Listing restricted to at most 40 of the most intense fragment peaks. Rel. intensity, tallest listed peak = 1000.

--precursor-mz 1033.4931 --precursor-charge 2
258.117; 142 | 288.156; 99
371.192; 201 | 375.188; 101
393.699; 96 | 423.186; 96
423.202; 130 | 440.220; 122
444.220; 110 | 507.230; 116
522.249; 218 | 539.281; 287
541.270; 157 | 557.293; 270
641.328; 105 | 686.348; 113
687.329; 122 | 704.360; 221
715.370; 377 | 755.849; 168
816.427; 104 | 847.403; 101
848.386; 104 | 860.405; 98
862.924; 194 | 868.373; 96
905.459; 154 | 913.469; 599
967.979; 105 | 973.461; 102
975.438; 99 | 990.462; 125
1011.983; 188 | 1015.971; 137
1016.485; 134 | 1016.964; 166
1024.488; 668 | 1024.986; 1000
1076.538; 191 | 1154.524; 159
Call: QELSVFGNDYPTPDGTAVR [0.90]
Formula: C90H136N24O32
Precursor error: -1.7 ppm
Backbone bonds with an ion: 7 of 18
Order not shown by the fragments: Q1-L3, S4-V5, G7-D9, P13-R19
Explained peaks: y_7 715.370, y_8 +T 816.427, y_9 +P 913.469, y_10 +Y 1076.538, y_16(2+) 848.386, b_3 +QEL 371.192, b_5 +SV 557.293, b_6 +F 704.360, b_9 +GND 990.462, b_4-18 440.220, b_5-18 539.281, b_6-18 686.348, b_6-17 687.329, prec-18(2+) 1024.488, prec-17(2+) 1024.986

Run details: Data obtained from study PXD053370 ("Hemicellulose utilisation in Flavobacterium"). The specimen is from Flavobacterium sp. F52. Experimental condition: material: whole cells; medium: minimal A medium with glucose. The protease here was trypsin. MS/MS acquired on Orbitrap Fusion.